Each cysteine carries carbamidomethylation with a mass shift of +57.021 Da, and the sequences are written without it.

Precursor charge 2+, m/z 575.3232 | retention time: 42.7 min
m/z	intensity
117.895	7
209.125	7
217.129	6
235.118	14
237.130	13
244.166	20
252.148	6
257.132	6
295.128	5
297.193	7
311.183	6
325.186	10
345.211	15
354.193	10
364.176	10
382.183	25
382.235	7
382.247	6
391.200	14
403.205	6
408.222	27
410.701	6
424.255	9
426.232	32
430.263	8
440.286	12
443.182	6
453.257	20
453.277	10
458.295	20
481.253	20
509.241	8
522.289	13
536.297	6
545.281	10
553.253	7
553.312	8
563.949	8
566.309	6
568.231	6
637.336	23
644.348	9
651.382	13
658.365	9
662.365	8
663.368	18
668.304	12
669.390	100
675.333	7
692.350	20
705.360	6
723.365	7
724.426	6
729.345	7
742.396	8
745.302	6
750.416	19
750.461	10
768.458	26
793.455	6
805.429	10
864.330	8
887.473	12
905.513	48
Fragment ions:
* 244.17 = y2+ +PK
* 345.21 = y3+ +T
* 458.30 = y4+ +I
* 669.39 = y6+ +PN
* 768.46 = y7+ +V
* 905.51 = y8+ +H
* 453.26 = y8++
* 382.18 = b3+ +FPH
* 481.25 = b4+ +V
* 692.35 = b6+ +PN
* 805.43 = b7+ +I
* 440.29 = y4-H2O+
* 651.38 = y6-H2O+
* 364.18 = b3-H2O+
* 217.13 = a2+
* 354.19 = a3+
* 566.31 = p-H2O++
* 235.12 = int. PH
* 325.19 = int. PNI
* 424.26 = int. VPNI
* 426.23 = int. PNIT
* 545.28 = int. PHVPN
* 658.37 = int. PHVPNI
Best match: FPHVPNITPK
Estimated confidence: very high, 99%
Modified residues: none | Formula: C55H84N14O13 | Calculated monoisotopic mass: 1148.6342 Da | Intensity explained: 55% | Bond coverage: 6 of 9 | Precursor neutral mass: 1148.632 Da | Residues the ladder does not order: F1-P2, P5-N6, P9-K10

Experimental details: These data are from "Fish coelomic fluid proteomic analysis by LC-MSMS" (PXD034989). The protease here was trypsin. The instrument used was timsTOF Pro.